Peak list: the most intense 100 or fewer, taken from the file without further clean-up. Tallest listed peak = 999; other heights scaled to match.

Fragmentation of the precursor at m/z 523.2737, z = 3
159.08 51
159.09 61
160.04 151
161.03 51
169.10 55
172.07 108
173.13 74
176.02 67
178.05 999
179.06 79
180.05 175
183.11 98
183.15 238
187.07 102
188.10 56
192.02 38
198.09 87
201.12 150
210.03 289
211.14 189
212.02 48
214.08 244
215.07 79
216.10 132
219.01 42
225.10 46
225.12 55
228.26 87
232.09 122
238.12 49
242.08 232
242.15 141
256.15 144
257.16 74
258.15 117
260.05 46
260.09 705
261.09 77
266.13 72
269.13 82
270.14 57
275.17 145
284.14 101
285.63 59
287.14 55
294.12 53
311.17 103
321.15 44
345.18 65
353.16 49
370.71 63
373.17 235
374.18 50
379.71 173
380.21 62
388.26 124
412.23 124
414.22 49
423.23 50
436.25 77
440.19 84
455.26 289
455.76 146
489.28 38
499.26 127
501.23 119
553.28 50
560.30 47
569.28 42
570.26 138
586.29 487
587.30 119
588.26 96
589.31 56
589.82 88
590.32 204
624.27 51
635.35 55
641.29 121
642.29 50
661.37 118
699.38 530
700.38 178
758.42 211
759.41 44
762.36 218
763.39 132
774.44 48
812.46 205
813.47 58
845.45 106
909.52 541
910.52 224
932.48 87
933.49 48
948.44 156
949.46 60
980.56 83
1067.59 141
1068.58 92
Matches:
- (cam)-SDIQSAPLLSSHQK (medium, 70%)
- none of these (very low, 30%)
Neutral mass: 1566.799 Da
Peak assignments:
- 232.09: a2
- 242.08: b2-H2O
- 257.16: y2-H2O
- 258.15: y2-NH3
- 260.09: b2
- 261.09: b2 isotope
- 269.13: int QSA-H2O
- 275.17: y2
- 287.14: int QSA
- 345.18: a3
- 353.16: int SHQ
- 373.17: b3
- 374.18: b3 isotope
- 412.23: y3
- 440.19: int SSHQ
- 455.26: y8++
- 455.76: y8++ isotope
- 499.26: y4
- 501.23: b4
- 570.26: b5-H2O
- 586.29: y5
- 587.30: y5 isotope
- 588.26: b5
- 589.82: y11-NH3++
- 635.35: int PLLSSH
- 641.29: b6-H2O
- 642.29: b6-H2O isotope
- 699.38: y6
- 700.38: y6 isotope
- 812.46: y7
- 813.47: y7 isotope
- 909.52: y8
- 910.52: y8 isotope
- 980.56: y9
- 1067.59: y10
- 1068.58: y10 isotope

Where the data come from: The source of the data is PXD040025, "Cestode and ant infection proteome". Sample: Temnothorax nylanderi. Cleaved with trypsin. Instrument: Q Exactive HF; fragmentation: HCD.